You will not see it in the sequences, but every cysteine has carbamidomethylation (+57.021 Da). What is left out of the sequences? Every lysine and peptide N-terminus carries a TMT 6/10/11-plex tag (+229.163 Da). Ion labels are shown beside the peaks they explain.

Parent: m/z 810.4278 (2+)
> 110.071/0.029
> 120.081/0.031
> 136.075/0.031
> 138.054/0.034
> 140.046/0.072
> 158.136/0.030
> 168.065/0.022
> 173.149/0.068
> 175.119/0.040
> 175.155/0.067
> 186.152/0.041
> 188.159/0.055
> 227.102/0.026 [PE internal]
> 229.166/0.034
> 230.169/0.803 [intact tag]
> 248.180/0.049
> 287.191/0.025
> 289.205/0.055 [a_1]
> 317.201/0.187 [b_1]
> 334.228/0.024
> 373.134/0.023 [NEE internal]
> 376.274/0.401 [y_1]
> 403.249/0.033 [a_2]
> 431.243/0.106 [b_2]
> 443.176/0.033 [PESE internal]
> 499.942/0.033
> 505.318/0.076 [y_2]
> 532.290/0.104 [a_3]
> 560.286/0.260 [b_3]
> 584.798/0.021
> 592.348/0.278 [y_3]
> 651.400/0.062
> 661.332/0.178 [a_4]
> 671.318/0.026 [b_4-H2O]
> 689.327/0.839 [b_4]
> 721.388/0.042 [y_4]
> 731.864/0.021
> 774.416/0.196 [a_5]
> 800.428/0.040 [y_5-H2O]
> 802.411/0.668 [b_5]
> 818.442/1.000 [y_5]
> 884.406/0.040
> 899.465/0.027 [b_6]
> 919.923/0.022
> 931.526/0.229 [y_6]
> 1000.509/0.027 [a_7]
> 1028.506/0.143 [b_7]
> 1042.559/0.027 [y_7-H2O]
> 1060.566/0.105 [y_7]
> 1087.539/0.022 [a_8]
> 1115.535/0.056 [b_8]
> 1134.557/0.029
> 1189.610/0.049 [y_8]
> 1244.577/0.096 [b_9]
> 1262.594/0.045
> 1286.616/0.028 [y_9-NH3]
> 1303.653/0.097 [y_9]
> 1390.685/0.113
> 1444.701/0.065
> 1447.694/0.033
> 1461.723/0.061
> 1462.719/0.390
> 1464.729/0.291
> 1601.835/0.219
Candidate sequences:
  SNEELPESEK (almost certain, 99%)
PTMs: only the fixed ones
Molecular formula: C63[13C]8H116N14[15N]2O26
Monoisotopic mass: 1618.8456 Da
Explained intensity: 75%
Bond coverage: 9 of 9
Protein's organism: Nematostella vectensis
Neutral mass: 1618.841 Da

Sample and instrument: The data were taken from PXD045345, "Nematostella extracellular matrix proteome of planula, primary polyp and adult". The sample was sourced from Nematostella vectensis. Recorded for this sample: material: decellularized mesoglea (extracellular matrix). The peptides come from proteins digested with trypsin. The mass spectrometer used for acquisition was Q Exactive.